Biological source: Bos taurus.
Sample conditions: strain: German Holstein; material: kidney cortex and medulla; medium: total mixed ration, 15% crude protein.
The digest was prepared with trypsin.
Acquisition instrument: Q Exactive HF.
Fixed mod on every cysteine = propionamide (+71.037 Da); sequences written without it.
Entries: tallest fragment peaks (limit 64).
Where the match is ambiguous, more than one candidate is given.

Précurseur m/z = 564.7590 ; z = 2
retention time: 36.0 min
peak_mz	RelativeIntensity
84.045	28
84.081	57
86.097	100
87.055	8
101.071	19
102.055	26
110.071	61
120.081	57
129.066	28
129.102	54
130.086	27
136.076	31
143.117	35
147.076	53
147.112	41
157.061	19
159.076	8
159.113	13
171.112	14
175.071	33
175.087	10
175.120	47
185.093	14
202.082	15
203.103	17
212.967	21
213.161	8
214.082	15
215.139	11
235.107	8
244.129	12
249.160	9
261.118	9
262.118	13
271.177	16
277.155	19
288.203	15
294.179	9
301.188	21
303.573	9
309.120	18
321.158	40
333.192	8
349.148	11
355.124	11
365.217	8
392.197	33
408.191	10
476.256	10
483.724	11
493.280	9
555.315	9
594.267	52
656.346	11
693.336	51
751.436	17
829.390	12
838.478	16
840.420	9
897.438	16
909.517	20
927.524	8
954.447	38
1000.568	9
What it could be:
1) SSGGFVW[Oxidation]ACK | moderate
Peak assignments: 84.081 (imm(K-NH3)), 120.081 (imm(F)), 129.102 (y_1-H2O), 130.086 (y_1-NH3), 147.076 (a_2), 147.112 (y_1), 157.061 (b_2-H2O), 175.071 (b_2), 202.082 (internal-SGG), 214.082 (b_3-H2O), 262.118 (internal-GGF), 321.158 (y_2), 349.148 (internal-SGGF), 392.197 (y_3), 594.267 (y_4), 693.336 (y_5), 897.438 (y_7), 954.447 (y_8)